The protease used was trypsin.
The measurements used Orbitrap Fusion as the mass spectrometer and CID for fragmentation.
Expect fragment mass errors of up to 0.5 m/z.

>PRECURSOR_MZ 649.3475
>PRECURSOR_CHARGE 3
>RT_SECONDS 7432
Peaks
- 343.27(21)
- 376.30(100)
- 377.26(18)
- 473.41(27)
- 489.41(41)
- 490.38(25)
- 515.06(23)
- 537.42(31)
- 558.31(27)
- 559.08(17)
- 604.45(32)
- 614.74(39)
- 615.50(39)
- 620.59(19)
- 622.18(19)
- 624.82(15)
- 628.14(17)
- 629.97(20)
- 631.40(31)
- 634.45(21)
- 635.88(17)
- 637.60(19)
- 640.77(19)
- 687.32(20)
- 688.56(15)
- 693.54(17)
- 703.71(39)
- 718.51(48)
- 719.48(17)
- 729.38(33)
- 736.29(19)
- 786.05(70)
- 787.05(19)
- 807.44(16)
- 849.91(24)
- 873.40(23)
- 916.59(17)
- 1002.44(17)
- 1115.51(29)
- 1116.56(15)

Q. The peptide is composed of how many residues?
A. It contains 15 residues.

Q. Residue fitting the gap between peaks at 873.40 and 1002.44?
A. That is a gap of 129.04, so it matches glutamate (E) (residue mass 129.04).

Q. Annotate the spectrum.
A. 376.30 [y1] | 489.41 [y2] | 604.45 [y3] | 718.51 [y4] | 537.42 [y7++] | 558.31 [b5] | 687.32 [b6] | 873.40 [b8] | 1002.44 [b9] | 1115.51 [b10] | 614.74 [b11++] | 729.38 [b13++] | 786.05 [b14++] | 377.26 [y1 M+1] | 719.48 [y4 M+1] | 1116.56 [b10 M+1]

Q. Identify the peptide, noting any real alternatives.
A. SVENQESVEIINDLK(tmt) (near certain)

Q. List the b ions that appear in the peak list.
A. b5, b6, b8, b9, b10, b11, b13 and b14.

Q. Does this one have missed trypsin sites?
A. There are none.

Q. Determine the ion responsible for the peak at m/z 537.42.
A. The peak at m/z 537.42 belongs to y7++, i.e. the last 7 residues (EIINDLK), charge 2+.

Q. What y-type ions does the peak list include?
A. y1, y2, y3, y4 and y7.